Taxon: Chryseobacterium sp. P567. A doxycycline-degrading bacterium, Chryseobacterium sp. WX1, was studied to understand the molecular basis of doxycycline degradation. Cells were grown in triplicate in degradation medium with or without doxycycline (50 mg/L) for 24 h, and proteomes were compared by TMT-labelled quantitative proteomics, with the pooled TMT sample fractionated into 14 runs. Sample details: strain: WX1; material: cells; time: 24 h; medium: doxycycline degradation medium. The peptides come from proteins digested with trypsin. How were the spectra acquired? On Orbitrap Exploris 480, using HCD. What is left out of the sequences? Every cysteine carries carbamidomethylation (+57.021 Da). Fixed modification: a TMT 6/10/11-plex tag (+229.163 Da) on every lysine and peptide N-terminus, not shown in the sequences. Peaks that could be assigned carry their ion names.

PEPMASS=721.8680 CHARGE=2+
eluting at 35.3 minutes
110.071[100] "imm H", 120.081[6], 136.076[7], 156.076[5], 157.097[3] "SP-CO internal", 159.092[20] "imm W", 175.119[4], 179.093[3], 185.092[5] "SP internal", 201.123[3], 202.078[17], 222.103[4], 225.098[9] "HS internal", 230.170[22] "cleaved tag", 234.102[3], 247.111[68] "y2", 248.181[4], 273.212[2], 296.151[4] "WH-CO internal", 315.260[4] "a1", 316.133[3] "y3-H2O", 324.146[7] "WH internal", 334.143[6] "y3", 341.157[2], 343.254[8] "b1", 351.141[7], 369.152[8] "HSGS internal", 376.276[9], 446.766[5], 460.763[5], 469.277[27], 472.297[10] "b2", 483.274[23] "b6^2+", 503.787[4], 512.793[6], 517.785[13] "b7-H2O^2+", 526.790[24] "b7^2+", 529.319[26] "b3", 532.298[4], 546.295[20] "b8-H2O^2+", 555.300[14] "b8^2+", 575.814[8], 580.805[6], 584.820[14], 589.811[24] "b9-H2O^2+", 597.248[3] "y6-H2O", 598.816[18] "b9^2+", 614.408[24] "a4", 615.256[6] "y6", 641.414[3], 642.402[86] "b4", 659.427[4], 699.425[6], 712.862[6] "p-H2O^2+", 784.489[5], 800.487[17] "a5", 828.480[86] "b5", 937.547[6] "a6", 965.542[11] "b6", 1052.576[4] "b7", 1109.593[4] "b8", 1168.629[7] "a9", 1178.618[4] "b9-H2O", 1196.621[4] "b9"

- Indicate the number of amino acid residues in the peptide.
  11 amino acid residues.

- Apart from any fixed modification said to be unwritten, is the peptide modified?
  Negative.

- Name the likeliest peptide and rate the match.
  LEGIWHSGSPM
Estimated probability: 0.99

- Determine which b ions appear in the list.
  b1, b2, b3, b4, b5, b6, b7, b8 and b9.

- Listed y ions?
  y2, y3 and y6.